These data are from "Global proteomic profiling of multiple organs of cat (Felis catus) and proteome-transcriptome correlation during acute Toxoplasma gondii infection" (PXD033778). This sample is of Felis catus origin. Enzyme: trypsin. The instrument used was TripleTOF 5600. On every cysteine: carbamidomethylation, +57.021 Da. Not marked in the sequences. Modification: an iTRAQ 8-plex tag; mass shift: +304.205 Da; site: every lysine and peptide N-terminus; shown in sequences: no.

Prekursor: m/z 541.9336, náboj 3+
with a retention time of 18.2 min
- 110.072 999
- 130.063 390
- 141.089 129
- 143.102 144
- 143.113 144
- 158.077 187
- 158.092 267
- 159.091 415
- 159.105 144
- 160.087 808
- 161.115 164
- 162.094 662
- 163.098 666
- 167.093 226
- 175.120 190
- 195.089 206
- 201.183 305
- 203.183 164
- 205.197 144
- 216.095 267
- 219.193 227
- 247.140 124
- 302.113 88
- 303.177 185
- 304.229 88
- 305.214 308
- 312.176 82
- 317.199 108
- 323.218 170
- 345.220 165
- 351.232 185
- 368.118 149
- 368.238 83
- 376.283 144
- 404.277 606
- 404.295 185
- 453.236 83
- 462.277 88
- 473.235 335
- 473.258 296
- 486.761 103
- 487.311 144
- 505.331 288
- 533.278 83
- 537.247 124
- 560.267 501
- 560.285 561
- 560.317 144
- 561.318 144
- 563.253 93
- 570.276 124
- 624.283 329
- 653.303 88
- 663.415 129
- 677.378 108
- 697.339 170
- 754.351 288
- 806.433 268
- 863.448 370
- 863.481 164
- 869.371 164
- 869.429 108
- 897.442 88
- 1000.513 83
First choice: VTWDGHSGSM[+15.9949]AR (near certain)
Mods: oxidation on M10
Elemental formula: C61[13C]7H106N21[15N]O22S
Share of listed intensity explained: 32%
Cleavages seen: 7 of 11
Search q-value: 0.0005
Source protein: Splicing factor 3a subunit 1 (SF3A1, A0ABI7YLY1)
Organism: Felis catus
Residues the ladder does not order: W3-D4, G8-A11
Annotation: imm H = 110.072; y1-NH3 = 158.092; imm W = 159.091; y1 = 175.120; cleaved tag = 305.214; a1 = 376.283; b1 = 404.277; b2-H2O = 487.311; b2 = 505.331; y5 = 537.247; y6 = 624.283; a3 = 663.415; y7-CH4SO = 697.339; b4 = 806.433; b5 = 863.448; b6 = 1000.513